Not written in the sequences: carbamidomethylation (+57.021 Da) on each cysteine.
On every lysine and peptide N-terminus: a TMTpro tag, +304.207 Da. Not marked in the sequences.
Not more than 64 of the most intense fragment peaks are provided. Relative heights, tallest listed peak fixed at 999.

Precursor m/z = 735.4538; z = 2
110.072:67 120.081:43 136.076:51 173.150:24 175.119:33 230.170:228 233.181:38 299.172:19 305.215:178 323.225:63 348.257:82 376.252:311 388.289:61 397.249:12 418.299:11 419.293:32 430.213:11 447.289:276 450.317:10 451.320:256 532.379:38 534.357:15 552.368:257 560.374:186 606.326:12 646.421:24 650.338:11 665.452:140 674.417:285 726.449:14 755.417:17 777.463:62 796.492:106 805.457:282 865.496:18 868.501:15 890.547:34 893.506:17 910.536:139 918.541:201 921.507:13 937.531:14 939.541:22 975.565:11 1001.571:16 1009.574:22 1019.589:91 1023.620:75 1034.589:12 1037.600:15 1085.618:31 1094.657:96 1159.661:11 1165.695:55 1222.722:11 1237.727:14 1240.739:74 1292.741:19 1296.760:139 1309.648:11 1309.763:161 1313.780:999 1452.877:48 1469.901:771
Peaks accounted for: y1 +K (451.320); y2 +T (552.368); y3 +L (665.452); y4 +M (796.492); y5 +N (910.536); y6 +L (1023.620); y7 +A (1094.657); b1 +A (376.252); b2 +A (447.289); b3 +L (560.374); b4 +N (674.417); b5 +M (805.457); b6 +L (918.541); b7 +T (1019.589); y2-H2O (534.357); y5-NH3 (893.506); b7-H2O (1001.571); a1 (348.257); a2 (419.293); a3 (532.379); a4 (646.421); a5 (777.463); a6 (890.547); precursor-H2O++ (726.449); precursor (1469.901); internal-ALN (299.172); internal-ALNM (430.213); cleaved tag (305.215)
Peptide matches:
1. AALNMLTK - 80%
2. AALNMITK - 15%
I/L variants: identical fragment masses.
Observed mass: 1468.893 Da

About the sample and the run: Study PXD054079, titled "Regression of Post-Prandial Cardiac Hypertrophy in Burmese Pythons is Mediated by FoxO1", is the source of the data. Sample source (organism): Python bivittatus. Proteins were cut into peptides with trypsin. MS/MS acquired on Q Exactive HF-X. Processing: isotope clusters collapsed and converted to charge 1; other peaks left as measured.